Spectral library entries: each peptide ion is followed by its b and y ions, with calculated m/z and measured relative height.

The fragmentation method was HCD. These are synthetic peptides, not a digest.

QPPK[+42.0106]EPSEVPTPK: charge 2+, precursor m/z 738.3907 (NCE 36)
147.113	12	y(1)
226.119	2	b(2)
244.166	100	y(2)
323.171	15	b(3)
345.213	7	y(3)
442.266	43	y(4)
541.334	12	y(5)
577.309	2	y(10)²⁺
625.835	5	y(11)²⁺
665.338	2	b(12)²⁺
670.377	2	y(6)
674.361	11	y(12)²⁺
757.409	3	y(7)
854.462	63	y(8)
983.504	11	y(9)
1153.610	5	y(10)
1250.663	18	y(11)

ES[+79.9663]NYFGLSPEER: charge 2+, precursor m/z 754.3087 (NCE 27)
175.119	5	y(1)
297.048	2	b(2)
304.162	6	y(2)
411.091	2	b(3)
433.204	2	y(3)
530.257	43	y(4)
574.154	5	b(4)
617.289	78	y(5)
730.373	18	y(6)
787.394	100	y(7)
934.463	65	y(8)
1097.526	8	y(9)
1211.569	2	y(10)

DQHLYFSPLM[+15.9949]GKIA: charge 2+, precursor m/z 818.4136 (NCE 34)
203.139	4	y(2)
244.093	4	b(2)
331.234	5	y(3)
381.152	100	b(3)
388.255	7	y(4)
494.236	45	b(4)
494.730	5	b(8)²⁺
535.291	6	y(5)
657.299	22	b(5)
696.871	2	y(12)²⁺
717.348	1	b(12)²⁺
745.428	10	y(7)
773.890	1	b(13)²⁺
804.367	12	b(6)
832.460	6	y(8)
891.400	14	b(7)
979.528	3	y(9)
988.452	1	b(8)
1101.536	7	b(9)
1142.591	6	y(10)
1248.572	2	b(10)
1255.676	2	y(11)
1305.593	2	b(11)

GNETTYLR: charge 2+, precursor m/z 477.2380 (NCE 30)
172.072	43	b(2)
175.119	28	y(1)
276.661	1	y(4)²⁺
288.203	22	y(2)
301.114	10	b(3)
402.162	2	b(4)
451.266	38	y(3)
552.314	100	y(4)
653.362	91	y(5)
782.404	56	y(6)